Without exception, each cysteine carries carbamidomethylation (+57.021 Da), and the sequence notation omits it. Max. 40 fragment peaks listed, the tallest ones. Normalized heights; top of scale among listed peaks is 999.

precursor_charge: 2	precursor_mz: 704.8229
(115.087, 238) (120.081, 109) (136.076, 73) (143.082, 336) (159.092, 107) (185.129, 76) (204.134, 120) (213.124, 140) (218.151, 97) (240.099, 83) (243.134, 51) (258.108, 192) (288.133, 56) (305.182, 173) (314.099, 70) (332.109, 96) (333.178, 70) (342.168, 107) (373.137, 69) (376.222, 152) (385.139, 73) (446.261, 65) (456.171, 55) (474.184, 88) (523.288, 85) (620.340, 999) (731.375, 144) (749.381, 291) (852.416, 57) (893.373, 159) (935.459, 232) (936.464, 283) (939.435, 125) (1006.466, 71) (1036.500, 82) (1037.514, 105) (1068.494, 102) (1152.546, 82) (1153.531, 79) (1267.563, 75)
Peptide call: none found
Observed mass: 1407.631 Da

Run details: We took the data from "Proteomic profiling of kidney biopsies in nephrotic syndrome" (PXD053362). The sample was prepared from Homo sapiens. Digestion was done with trypsin. Tandem mass spectra were obtained on Orbitrap Exploris 480 by means of HCD fragmentation.